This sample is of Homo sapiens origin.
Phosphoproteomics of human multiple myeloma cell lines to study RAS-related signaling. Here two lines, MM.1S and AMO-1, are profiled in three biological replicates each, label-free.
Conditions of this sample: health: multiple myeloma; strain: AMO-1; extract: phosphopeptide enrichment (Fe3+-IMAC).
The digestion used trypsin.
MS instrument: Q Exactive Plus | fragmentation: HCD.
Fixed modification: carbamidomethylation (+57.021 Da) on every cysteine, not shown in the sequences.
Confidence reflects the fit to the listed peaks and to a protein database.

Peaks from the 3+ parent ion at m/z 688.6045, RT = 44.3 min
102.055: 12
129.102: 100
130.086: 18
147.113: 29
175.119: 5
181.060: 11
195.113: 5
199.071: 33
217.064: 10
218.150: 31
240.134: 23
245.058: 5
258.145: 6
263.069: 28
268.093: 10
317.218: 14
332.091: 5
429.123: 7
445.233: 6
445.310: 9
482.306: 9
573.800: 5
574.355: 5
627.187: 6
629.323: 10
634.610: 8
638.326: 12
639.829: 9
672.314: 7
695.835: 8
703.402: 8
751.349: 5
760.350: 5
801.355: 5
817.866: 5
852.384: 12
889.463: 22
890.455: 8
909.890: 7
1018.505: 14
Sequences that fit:
1) M[Oxidation]DS[Phospho]DEDEKEGEEEKVAK, 99%
Modifications: oxidation on M1 and phosphorylation on S3
Formula: C78H127N20O41PS
Monoisotopic mass: 2062.7926 Da
Precursor error: -0.4 ppm
Matched intensity: 82%
Bonds covered: 14 of 16
Species: Homo sapiens
Observed mass: 2062.792 Da
Identified fragments:
102.055: 12 = immonium E
129.102: 100 = y1-H2O+
130.086: 18 = y1-NH3+
147.113: 29 = y1+
175.119: 5 = ?
181.060: 11 = ?
195.113: 5 = ?
199.071: 33 = b2-CH4SO+
217.064: 10 = ?
218.150: 31 = y2+
240.134: 23 = int(EK-H2O)
245.058: 5 = b2-H2O+
258.145: 6 = int(EK)
263.069: 28 = b2+
268.093: 10 = ?
317.218: 14 = y3+
332.091: 5 = b3-H3PO4+
429.123: 7 = ?
445.233: 6 = y8++
445.310: 9 = y4+
482.306: 9 = ?
573.800: 5 = y10++
574.355: 5 = y5+
627.187: 6 = ?
629.323: 10 = y11-H2O++
634.610: 8 = ?
638.326: 12 = y11++
639.829: 9 = ?
672.314: 7 = ?
695.835: 8 = y12++
703.402: 8 = y6+
751.349: 5 = y13-H2O++
760.350: 5 = y13++
801.355: 5 = ?
817.866: 5 = y14++
852.384: 12 = y15-H3PO4++
889.463: 22 = y8+
890.455: 8 = ?
909.890: 7 = y16-H3PO4++
1018.505: 14 = y9+